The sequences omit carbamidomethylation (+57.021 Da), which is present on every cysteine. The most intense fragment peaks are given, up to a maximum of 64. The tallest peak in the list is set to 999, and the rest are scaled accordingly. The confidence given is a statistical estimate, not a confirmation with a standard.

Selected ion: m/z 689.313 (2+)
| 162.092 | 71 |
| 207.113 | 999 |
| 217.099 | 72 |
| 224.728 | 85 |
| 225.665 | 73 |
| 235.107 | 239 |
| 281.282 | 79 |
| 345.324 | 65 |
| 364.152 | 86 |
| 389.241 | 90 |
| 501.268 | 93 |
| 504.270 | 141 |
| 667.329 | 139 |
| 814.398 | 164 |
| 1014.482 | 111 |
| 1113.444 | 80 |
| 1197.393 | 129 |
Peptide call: SFEEAFYDLEK [0.99]
Molecular formula: C64H88N12O22; Calculated monoisotopic mass: 1376.6136 Da; Intensity explained: 75%; Bond coverage: 6 of 10; Measured neutral mass: 1376.611 Da; Stretches of unproven order: S1-F2, E4-A5, L9-K11
Ions assigned: 207.113 (a2) | 217.099 (b2-H2O) | 235.107 (b2) | 364.152 (b3) | 389.241 (y3) | 504.270 (y4) | 667.329 (y5) | 814.398 (y6) | 1014.482 (y8)

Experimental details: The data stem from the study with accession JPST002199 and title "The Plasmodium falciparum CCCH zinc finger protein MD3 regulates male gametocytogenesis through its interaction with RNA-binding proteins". Conditions of this sample: organism: Plasmodium falciparum. Enzyme: trypsin. Spectra were acquired by HCD fragmentation.